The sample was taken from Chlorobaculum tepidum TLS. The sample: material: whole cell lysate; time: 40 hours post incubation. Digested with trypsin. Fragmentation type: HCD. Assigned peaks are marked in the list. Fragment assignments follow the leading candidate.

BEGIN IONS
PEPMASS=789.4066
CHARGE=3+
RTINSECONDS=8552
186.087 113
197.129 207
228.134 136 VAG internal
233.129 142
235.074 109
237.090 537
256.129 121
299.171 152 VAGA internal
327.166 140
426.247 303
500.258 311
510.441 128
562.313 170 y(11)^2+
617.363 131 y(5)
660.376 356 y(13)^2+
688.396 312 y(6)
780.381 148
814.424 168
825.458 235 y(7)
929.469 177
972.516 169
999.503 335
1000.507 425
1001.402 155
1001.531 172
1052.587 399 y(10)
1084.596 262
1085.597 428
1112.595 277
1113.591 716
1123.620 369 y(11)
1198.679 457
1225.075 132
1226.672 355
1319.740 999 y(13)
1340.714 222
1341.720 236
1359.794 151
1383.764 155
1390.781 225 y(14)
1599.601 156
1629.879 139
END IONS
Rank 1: SSNGSAQASSVAPVAGAVHALSELR [highly likely, 90%]
Modified residues: none
Chemical formula: C98H164N32O36
Calculated monoisotopic mass: 2365.1986 Da
Precursor mass error: -0.3 ppm
Share of listed intensity explained: 32%
Backbone bonds with an ion: 7 of 24
Residues the ladder does not order: S1-V11, P13-V14, G16-V18, L21-R25